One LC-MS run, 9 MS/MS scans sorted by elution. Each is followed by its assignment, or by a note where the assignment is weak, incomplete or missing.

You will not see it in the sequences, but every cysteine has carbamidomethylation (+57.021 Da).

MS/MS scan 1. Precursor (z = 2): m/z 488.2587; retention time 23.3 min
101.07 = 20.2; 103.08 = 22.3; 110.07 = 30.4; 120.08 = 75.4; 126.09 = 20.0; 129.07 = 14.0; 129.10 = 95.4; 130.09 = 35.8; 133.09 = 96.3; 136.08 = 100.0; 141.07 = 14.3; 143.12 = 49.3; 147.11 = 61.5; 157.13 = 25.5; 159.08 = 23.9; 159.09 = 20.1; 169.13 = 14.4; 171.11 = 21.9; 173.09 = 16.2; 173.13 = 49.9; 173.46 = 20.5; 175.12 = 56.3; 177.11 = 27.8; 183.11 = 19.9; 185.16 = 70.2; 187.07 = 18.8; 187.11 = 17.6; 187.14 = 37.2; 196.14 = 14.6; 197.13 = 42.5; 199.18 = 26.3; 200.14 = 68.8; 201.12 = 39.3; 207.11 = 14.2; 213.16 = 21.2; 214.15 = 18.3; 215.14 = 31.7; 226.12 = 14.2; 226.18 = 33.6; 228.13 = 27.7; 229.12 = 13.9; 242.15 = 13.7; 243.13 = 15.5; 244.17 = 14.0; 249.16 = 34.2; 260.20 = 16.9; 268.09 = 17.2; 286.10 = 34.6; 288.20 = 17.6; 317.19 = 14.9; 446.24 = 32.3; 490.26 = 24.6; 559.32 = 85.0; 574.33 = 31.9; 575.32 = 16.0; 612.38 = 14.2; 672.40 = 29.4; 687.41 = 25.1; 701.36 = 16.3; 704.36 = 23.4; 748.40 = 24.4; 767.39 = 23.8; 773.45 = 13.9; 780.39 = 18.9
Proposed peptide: DSTILEAAR
How sure: high, 90%
Fragment assignments:
175.12,y1
317.19,y3
446.24,y4
559.32,y5
672.40,y6
773.45,y7
286.10,b3-H2O

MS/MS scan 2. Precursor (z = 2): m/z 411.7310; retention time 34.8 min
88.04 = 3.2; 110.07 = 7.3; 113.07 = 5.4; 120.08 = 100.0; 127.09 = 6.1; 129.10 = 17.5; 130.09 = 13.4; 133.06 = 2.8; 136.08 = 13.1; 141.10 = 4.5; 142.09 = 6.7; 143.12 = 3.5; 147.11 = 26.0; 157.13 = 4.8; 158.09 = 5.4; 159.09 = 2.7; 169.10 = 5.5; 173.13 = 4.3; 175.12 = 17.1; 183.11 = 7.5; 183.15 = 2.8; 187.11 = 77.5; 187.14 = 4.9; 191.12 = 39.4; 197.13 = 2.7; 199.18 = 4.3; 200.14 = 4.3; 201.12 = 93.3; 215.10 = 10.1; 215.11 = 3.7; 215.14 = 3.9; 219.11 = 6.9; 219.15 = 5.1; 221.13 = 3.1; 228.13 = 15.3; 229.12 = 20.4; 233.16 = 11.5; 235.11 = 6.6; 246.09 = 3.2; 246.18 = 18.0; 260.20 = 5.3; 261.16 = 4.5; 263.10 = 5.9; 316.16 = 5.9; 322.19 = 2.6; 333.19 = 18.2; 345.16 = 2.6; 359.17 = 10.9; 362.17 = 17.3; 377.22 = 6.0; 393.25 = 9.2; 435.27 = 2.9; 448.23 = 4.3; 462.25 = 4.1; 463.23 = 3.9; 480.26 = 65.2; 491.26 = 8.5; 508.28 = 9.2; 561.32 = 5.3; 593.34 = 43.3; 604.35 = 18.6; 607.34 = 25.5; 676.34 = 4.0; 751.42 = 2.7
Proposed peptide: AFLNMVK
How sure: high, 95%
Fragment assignments:
147.11,y1
246.18,y2
377.22,y3
491.26,y4
604.35,y5
751.42,y6
219.11,b2
676.34,b6
129.10,y1-H2O
130.09,y1-NH3
191.12,a2
345.16,int. NMV
359.17,int. LNM
120.08,imm F

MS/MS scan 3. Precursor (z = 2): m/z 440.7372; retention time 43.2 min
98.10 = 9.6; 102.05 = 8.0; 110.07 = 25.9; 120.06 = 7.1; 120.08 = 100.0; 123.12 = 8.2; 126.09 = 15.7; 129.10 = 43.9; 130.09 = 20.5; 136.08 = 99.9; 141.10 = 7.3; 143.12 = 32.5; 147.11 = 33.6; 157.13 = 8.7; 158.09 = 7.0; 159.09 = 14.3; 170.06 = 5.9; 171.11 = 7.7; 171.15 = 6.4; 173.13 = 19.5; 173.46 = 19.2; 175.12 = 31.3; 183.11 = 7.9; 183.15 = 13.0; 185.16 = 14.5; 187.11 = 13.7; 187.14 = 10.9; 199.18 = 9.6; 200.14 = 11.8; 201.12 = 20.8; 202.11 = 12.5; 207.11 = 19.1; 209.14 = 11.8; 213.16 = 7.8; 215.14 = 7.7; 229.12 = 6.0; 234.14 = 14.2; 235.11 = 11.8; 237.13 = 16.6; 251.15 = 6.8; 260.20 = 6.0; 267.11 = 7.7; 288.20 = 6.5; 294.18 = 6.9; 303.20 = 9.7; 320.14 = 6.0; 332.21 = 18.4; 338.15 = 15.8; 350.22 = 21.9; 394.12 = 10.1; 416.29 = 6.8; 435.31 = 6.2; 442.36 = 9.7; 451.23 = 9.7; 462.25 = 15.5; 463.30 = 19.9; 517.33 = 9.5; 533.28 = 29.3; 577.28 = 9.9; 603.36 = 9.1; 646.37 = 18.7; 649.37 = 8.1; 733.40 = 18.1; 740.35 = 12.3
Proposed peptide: FSIAWTR
How sure: moderate, 80%
Fragment assignments:
175.12,y1
462.25,y3
533.28,y4
646.37,y5
733.40,y6
235.11,b2
158.09,y1-NH3
207.11,a2
120.08,imm F
159.09,imm W

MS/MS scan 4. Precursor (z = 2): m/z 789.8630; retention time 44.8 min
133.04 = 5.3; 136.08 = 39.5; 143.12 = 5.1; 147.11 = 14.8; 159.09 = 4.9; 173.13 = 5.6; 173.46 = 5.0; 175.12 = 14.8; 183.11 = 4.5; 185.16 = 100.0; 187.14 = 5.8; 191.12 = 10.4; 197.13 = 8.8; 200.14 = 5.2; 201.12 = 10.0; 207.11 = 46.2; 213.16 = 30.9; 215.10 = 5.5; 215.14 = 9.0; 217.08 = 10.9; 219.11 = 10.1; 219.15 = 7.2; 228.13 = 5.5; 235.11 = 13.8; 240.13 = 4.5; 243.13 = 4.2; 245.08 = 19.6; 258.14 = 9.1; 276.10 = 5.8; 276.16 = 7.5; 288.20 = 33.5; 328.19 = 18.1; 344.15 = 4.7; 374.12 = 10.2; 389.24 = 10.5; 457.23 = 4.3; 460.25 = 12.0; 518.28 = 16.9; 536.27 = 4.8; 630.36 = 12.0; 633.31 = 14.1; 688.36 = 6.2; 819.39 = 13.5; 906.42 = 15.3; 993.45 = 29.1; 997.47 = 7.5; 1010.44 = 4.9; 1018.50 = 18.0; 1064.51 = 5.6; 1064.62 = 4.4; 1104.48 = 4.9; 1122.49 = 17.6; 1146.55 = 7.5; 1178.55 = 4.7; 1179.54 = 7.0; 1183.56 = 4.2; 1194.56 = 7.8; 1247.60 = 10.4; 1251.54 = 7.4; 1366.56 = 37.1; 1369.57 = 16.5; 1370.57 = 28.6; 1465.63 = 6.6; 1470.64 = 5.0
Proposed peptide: IVDEESSWDELEK
How sure: very high, 99%
Fragment assignments:
147.11,y1
276.16,y2
389.24,y3
518.28,y4
633.31,y5
819.39,y6
906.42,y7
993.45,y8
1122.49,y9
1251.54,y10
1366.56,y11
1465.63,y12
213.16,b2
328.19,b3
457.23,b4
258.14,y2-H2O
1104.48,y9-H2O
185.16,a2
215.10,int. VD
215.14,int. EL-CO
217.08,int. ES
243.13,int. EL
245.08,int. DE
344.15,int. VDE
374.12,int. DEE
159.09,imm W

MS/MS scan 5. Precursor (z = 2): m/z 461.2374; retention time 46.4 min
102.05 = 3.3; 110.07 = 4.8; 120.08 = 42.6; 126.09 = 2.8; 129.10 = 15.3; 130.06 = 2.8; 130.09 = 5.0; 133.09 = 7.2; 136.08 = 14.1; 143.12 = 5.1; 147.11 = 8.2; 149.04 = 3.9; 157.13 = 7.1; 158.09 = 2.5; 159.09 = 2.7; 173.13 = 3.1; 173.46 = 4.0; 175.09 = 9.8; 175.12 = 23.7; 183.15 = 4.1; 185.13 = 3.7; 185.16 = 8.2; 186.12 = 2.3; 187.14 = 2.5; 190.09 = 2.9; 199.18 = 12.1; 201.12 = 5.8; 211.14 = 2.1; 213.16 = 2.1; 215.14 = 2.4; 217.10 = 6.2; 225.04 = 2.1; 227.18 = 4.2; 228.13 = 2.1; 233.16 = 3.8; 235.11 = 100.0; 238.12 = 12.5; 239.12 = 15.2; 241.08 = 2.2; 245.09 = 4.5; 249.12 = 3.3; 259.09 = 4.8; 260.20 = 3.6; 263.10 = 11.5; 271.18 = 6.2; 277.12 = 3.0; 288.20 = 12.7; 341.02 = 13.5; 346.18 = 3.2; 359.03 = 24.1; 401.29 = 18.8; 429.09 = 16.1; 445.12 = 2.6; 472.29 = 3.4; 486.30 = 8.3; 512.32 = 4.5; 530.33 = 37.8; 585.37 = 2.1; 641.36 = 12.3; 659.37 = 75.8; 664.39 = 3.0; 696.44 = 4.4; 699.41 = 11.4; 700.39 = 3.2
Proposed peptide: DFEEILR
How sure: high, 90%
Fragment assignments:
175.12,y1
288.20,y2
401.29,y3
530.33,y4
659.37,y5
263.10,b2
158.09,y1-NH3
271.18,y2-NH3
512.32,y4-H2O
641.36,y5-H2O
245.09,b2-H2O
235.11,a2
199.18,int. IL-CO
227.18,int. IL
241.08,int. EE-H2O
249.12,int. FE-CO
259.09,int. EE
277.12,int. FE
102.05,imm E
120.08,imm F

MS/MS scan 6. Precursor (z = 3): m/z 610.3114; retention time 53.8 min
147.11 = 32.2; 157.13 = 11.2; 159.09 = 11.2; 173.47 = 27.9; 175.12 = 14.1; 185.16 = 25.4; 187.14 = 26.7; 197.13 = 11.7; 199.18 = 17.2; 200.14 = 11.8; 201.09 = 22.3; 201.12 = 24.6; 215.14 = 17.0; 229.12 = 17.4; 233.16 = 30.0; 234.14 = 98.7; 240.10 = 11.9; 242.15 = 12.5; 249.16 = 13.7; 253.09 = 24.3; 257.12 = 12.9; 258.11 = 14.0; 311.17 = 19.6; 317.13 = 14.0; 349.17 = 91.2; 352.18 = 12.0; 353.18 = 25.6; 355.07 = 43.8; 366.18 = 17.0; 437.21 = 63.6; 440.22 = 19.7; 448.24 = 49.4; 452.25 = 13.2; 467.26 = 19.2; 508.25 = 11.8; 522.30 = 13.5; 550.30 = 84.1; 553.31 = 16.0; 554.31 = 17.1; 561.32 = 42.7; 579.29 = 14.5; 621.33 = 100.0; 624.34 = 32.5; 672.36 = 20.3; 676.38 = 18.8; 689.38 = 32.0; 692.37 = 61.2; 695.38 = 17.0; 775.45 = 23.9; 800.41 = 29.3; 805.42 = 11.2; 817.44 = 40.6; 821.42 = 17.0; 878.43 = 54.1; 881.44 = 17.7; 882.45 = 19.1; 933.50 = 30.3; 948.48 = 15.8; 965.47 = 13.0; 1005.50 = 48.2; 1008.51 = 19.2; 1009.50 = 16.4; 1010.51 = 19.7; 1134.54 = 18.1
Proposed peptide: unassigned
Several fragments fit a peptide of similar m/z: HDLAIAAEGMQQLVDSK (3+), giving y1 147.11, y2 234.14, b2 253.09, y3 349.17, b3 366.18, b4 437.21, y4 448.24, b5 550.30, y5 561.32, b6 621.33, y6 689.38, b7 692.37, y7 817.44, b8 821.42, b9 878.43, y8 948.48, y9 1005.50, y10 1134.54

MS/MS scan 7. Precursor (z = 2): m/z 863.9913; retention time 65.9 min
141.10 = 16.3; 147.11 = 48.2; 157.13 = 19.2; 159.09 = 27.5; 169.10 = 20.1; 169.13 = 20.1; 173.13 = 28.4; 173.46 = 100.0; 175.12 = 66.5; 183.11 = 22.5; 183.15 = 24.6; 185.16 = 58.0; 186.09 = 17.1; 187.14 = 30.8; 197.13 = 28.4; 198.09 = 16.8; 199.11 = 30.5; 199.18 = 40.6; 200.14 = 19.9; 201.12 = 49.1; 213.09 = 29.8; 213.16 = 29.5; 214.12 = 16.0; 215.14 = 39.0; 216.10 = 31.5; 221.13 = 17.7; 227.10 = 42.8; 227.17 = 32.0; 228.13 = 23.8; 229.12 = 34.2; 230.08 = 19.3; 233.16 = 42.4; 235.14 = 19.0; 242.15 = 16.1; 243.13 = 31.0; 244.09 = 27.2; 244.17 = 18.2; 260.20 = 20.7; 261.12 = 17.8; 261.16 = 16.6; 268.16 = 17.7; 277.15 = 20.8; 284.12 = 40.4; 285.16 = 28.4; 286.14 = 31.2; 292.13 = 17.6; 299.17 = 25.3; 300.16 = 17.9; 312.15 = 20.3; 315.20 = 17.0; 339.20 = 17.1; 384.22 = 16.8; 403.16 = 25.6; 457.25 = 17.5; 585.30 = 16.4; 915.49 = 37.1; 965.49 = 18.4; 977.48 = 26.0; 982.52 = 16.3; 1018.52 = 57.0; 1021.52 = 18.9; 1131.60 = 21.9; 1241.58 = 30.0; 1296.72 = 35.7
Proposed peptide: not identified

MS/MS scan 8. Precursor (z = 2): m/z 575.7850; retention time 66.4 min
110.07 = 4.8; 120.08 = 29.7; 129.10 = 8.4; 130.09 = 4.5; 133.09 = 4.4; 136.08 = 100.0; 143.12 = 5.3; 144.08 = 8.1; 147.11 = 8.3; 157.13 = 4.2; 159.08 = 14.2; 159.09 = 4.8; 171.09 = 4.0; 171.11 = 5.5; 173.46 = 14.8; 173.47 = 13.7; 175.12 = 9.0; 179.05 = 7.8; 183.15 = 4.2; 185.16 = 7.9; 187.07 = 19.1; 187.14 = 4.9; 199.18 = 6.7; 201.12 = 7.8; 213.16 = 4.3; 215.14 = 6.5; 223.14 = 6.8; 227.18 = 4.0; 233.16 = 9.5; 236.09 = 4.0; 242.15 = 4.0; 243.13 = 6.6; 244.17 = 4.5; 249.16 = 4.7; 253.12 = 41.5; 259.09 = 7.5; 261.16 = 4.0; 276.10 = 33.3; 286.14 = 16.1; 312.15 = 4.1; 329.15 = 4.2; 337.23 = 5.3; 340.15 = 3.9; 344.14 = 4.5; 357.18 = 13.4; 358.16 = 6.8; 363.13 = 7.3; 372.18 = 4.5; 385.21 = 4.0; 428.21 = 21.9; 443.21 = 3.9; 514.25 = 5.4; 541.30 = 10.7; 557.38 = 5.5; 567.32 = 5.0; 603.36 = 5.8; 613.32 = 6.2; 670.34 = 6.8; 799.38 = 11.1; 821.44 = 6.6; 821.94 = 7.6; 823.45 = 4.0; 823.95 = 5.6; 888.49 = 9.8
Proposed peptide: DAVAAIEEVYA
How sure: very high, 99%
Fragment assignments:
253.12,y2
187.07,b2
286.14,b3
357.18,b4
428.21,b5
541.30,b6
670.34,b7
799.38,b8
159.08,a2
143.12,int. AV-CO
171.11,int. AV
215.14,int. IE-CO
242.15,int. AVA
243.13,int. IE
259.09,int. EE
340.15,int. EEV-H2O
358.16,int. EEV
372.18,int. IEE
385.21,int. AAIE
443.21,int. AIEE
136.08,imm Y

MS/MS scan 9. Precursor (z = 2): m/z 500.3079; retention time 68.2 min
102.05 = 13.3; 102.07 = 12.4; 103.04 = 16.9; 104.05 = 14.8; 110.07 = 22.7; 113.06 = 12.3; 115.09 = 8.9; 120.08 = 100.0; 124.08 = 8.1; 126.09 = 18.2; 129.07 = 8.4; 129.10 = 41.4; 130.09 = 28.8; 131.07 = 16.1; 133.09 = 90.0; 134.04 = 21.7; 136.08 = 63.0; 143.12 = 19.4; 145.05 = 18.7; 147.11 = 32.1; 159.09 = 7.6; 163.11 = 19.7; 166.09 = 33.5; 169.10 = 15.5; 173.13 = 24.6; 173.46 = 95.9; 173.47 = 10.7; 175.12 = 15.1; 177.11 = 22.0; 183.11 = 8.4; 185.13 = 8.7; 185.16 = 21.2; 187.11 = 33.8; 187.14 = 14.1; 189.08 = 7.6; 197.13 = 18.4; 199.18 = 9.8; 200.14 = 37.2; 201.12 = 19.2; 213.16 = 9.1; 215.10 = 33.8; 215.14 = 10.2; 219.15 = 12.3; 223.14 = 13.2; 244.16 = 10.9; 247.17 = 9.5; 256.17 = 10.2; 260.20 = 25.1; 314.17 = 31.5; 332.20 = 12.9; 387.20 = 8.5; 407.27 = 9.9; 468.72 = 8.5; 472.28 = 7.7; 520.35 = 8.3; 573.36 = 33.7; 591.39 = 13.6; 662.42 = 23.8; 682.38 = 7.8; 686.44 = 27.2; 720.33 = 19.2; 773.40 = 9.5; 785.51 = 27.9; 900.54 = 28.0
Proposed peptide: VDVIAELLK
How sure: very high, 99%
Fragment assignments:
147.11,y1
260.20,y2
573.36,y5
686.44,y6
785.51,y7
900.54,y8
215.10,b2
314.17,b3
129.10,y1-H2O
130.09,y1-NH3
187.11,a2
102.05,imm E

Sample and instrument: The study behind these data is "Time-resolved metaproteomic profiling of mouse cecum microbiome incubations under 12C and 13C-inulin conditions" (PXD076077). The protein sample was treated with trypsin for digestion. Fragmentation by HCD; spectra measured on Orbitrap Fusion.